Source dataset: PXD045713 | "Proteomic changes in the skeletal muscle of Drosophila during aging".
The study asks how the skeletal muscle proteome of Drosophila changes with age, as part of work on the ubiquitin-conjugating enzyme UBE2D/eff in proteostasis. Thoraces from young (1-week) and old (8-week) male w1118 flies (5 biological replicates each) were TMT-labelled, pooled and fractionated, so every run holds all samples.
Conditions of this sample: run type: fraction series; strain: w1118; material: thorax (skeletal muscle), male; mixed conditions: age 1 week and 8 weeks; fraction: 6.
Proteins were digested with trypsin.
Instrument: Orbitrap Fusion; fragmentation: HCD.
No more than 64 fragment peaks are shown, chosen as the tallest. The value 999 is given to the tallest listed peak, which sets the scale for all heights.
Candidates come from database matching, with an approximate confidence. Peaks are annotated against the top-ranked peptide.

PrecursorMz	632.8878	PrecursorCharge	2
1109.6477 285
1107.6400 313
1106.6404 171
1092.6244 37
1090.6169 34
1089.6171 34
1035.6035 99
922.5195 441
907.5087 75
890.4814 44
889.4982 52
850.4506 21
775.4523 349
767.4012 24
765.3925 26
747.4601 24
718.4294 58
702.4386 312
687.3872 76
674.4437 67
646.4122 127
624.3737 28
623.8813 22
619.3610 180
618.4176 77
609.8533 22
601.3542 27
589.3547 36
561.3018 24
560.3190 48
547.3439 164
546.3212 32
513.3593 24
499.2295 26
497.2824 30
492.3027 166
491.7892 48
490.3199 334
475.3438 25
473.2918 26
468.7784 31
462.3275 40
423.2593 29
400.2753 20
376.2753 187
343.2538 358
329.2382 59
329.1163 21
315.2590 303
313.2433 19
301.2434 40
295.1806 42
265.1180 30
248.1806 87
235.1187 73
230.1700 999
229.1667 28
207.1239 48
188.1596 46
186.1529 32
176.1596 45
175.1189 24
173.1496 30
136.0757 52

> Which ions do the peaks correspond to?
intact tag 230.1700
a1 315.2590
b1 343.2538
y1 376.2753
a2 462.3275
y2-17 473.2918
b2 490.3199
b3 547.3439
y3-18 601.3542
a4 618.4176
y3 619.3610
precursor-18^2+ 623.8813
precursor-17^2+ 624.3737
b4 646.4122
y4 718.4294
a5 747.4601
b5 775.4523
b6 889.4982
y6 922.5195

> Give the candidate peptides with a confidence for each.
[+229.1629]-IFGVENK[+229.1629], 99%

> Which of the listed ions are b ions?
b1, b2, b3, b4, b5 and b6.

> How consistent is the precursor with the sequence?
The error is +1.4 ppm, given a calculated m/z of 632.8869.

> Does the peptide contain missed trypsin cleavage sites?
The peptide contains none.